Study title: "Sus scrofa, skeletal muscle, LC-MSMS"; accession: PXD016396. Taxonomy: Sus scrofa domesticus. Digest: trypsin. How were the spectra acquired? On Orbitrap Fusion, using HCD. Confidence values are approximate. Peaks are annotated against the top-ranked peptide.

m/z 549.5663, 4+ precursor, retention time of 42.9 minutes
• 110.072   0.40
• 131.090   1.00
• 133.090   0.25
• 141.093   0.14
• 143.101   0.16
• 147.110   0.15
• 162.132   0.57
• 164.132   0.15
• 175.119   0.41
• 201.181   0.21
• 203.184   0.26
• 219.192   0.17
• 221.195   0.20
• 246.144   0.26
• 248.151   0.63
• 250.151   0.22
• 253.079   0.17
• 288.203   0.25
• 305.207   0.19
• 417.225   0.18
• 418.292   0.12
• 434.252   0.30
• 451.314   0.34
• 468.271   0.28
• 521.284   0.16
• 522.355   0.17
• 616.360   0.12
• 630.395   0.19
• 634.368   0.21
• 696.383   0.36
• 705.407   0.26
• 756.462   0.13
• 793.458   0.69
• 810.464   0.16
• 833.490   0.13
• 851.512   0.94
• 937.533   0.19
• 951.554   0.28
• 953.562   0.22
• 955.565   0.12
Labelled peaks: 451.314 y1 +K(itraq8), 522.355 y2 +A, 756.462 y4 +PH, 468.271 b1 +(itraq8)-Y, 696.383 b3 +LD, 417.225 b4^2+ +H, 634.368 b8^2+, 810.464 y5-17, 616.360 y9-18^2+, 110.072 imm. H
Match: (itraq8)-YLDHLLAHTAPHAK(itraq8) (confident)
Molecular formula: C87[13C]14H159N27[15N]2O25 | Mass error: -5.1 ppm | Backbone bonds with an ion: 7 of 13 | Precursor neutral mass: 2194.236 Da | Order taken from the database: L2-D3, L5-H8, T9-A10, P11-H12